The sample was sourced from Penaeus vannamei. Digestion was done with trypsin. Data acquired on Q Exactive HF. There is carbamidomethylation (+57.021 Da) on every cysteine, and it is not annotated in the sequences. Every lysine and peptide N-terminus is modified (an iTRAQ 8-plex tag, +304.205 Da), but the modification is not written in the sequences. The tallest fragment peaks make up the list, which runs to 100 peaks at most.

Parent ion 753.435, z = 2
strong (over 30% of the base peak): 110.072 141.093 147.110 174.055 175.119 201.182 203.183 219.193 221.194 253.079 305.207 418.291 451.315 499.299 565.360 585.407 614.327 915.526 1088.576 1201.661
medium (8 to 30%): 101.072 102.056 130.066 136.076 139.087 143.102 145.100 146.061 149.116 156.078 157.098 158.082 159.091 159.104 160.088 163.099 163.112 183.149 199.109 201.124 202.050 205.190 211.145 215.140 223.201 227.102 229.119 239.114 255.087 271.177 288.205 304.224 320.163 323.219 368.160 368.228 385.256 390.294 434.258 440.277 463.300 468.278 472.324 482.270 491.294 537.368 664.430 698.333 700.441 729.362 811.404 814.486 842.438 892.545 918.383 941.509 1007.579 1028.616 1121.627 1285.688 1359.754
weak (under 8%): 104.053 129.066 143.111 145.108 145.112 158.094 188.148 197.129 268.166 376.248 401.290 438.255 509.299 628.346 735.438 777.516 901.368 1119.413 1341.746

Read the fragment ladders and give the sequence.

With a charge of 2+, the precursor at m/z 753.435 amounts to 1504.855 Da as a neutral molecule.

y ladder from the C-terminus, baseline water + proton = 19.018:
y1 175.119: +156.101 = R
y2 288.205: +113.086 = L/I
y3 385.256: +97.051 = P
y4 499.299: +114.043 = N
y5 614.327: +115.028 = D
y6 729.362: +115.035 = D
y7 842.438: +113.076 = L/I
y8 941.509: +99.071 = V
y9 1088.576: +147.067 = F
The last y ion falls 417.29 short of MH+, which corresponds to L/I with the terminal +304.21

b series | from N-terminus | start H+ (1.007):
b1 418.291: +417.284 = L/I with the terminal +304.21
b2 565.360: +147.069 = F
b3 664.430: +99.070 = V
b4 777.516: +113.086 = L/I
b5 892.545: +115.029 = D
b6 1007.579: +115.034 = D
b7 1121.627: +114.048 = N
Last b -> MH+ - H2O (whole peptide): 366.23 = a gap of unknown composition

It matches LFVLDDNPIR, which is 1504.856 Da by calculation. The ladders do not distinguish L from I.

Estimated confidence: firm, 99%
Fragment annotation: 158.094 is y1-NH3; 175.119 is y1; 271.177 is y2-NH3; 288.205 is y2; 368.228 is y3-NH3; 385.256 is y3; 418.291 is b1; 482.270 is y4-NH3; 499.299 is y4; 537.368 is a2; 565.360 is b2; 614.327 is y5; 664.430 is b3; 729.362 is y6; 777.516 is b4; 842.438 is y7; 892.545 is b5; 941.509 is y8; 1007.579 is b6; 1088.576 is y9; 1121.627 is b7; 1201.661 is b8-NH3